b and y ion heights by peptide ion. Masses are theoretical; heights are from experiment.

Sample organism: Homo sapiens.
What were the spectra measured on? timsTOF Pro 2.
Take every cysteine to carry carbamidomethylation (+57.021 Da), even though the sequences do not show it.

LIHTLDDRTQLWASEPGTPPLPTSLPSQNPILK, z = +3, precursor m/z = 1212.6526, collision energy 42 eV
260.197 69 y2
470.334 25 y4
578.366 78 b5
782.418 45 b13(2+)
801.467 86 y15(2+)
825.934 94 b14(2+)
896.520 39 y8
929.028 55 y18(2+)
993.549 24 y19(2+)
1018.016 86 b18(2+)
1037.065 24 y20(2+)
1096.636 84 y10
1171.611 100 b21(2+)
1294.737 69 y12
1370.719 43 b25(2+)
1688.880 24 b31(2+)

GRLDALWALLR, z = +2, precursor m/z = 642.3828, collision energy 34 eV
401.287 45 y3
442.241 47 b4
472.324 26 y4
513.278 45 b5
626.362 55 b6
658.404 85 y5
812.441 47 b7
842.525 100 y7
883.478 53 b8
957.552 77 y8
996.562 53 b9
1070.636 51 y9
1109.647 45 b10

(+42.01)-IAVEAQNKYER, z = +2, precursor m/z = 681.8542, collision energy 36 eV
304.162 28 y2
467.225 53 y3
595.320 73 y4
709.363 42 y5
837.421 61 y6
908.458 100 y7
1037.501 71 y8
1136.569 51 y9
1188.589 53 b10
1207.607 28 y10

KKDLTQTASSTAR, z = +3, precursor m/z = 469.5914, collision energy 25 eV
257.197 33 b2
293.682 42 b5(2+)
347.204 17 y3
372.224 7 b3
434.236 25 y4
443.753 42 b8(2+)
485.308 7 b4
521.268 100 y5
586.356 7 b5
592.305 42 y6
693.353 27 y7
714.414 29 b6
815.462 14 b7
886.499 19 b8
973.531 23 b9
1035.543 15 y10

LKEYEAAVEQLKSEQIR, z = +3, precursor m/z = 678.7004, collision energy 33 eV
242.186 62 b2
371.229 76 b3
416.262 50 y3
517.264 10 b9(2+)
545.304 51 y4
565.812 40 y9(2+)
581.293 36 b10(2+)
615.346 12 y10(2+)
632.336 49 y5
637.835 12 b11(2+)
650.865 49 y11(2+)
686.383 50 y12(2+)
734.372 12 b6
750.904 13 y13(2+)
760.431 10 y6
805.409 45 b7
832.436 37 y14(2+)
873.515 20 y7
896.957 100 y15(2+)
904.477 47 b8
1001.574 25 y8
1130.616 23 y9
1161.579 28 b10
1229.685 45 y10
1274.663 11 b11
1300.722 13 y11
1371.759 56 y12

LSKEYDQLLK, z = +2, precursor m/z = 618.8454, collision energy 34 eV
260.197 29 y2
373.281 88 y3
458.261 100 b4
501.340 35 y4
616.366 55 y5
621.324 14 b5
779.430 36 y6
864.410 13 b7
908.472 13 y7
977.494 32 b8
1036.567 53 y8
1123.599 32 y9

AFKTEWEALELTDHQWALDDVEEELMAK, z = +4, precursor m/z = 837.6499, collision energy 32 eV
347.208 17 b3
349.190 15 y3
446.714 88 b7(2+)
462.274 15 y4
482.232 58 b8(2+)
538.774 100 b9(2+)
589.766 18 y10(2+)
591.317 17 y5
603.295 52 b10(2+)
646.308 31 y11(2+)
659.838 49 b11(2+)
720.360 37 y6
836.404 54 b14(2+)
849.402 58 y7
900.434 35 b15(2+)
948.471 75 y8
963.457 63 b8
993.473 31 b16(2+)
1028.992 74 b17(2+)
1063.498 17 y9
1072.004 45 y18(2+)
1085.534 52 b18(2+)
1143.047 57 b19(2+)
1178.525 17 y10
1200.561 65 b20(2+)
1205.584 35 b10
1250.095 15 b21(2+)
1293.107 15 y22(2+)
1314.616 57 b22(2+)

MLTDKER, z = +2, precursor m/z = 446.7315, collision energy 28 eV
346.180 60 b3
432.257 100 y3
547.283 43 y4
589.301 8 b5
648.331 67 y5
761.415 29 y6

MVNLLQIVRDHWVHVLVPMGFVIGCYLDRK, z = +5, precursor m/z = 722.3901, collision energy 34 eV
345.159 43 b3
456.224 32 y7(2+)
512.766 71 y8(2+)
531.325 40 y4
660.366 24 b11(2+)
694.388 68 y5
778.392 16 y13(2+)
802.940 97 b13(2+)
827.926 41 y14(2+)
854.419 35 y6
871.470 16 b14(2+)
884.468 44 y15(2+)
911.440 100 y7
921.004 49 b15(2+)
934.002 43 y16(2+)
1002.532 46 y17(2+)
1024.524 16 y8
1123.593 44 y9
1319.725 16 b11
1327.683 21 y11
1555.776 16 y13

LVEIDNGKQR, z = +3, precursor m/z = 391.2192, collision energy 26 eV
244.651 33 y4(2+)
301.672 51 y5(2+)
303.178 26 y2
359.186 56 y6(2+)
431.272 12 y3
480.249 44 y8(2+)
488.294 35 y4
529.783 6 y9(2+)
602.337 79 y5
717.364 100 y6
830.448 10 y7
959.490 12 y8